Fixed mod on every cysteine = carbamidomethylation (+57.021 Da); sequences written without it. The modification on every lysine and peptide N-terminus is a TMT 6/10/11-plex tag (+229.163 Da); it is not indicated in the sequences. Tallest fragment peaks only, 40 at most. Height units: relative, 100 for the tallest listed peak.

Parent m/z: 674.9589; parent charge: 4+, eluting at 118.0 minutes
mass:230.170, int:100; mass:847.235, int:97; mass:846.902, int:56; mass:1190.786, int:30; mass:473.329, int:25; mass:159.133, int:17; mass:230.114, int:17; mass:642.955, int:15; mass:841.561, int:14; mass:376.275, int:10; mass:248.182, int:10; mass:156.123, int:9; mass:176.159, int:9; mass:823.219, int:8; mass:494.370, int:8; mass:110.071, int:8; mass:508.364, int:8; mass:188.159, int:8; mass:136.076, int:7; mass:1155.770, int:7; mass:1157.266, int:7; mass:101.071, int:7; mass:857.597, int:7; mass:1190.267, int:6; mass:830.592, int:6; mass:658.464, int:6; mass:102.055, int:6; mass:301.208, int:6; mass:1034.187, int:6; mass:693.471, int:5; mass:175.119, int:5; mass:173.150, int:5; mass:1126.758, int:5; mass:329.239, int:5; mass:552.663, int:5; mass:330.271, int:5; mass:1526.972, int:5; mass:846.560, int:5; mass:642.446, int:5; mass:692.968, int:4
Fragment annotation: 230.17: whole tag; 301.21: b1; 376.28: y1; 473.33: y2; 508.36: b3^2; 642.96: y5^2; 658.46: b2; 693.47: y6^2; 830.59: y3; 841.56: y10^2
Plausible peptides: {"AKKPAGATPKKPK": "secure, 99%"}
Mods: only the fixed ones
Backbone bonds with an ion: 8 of 12
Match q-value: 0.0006
Order not shown by the fragments: P4-A7, P9-K10

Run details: The sample is from Mus musculus. Experimental condition: strain: C3H/10T1/2; material: cell lysate; extract: 4xS1m aptamer RNA pulldown, RNase A eluate. Digestion enzyme: trypsin. Instrument: LTQ Orbitrap Elite (fragmentation by HCD).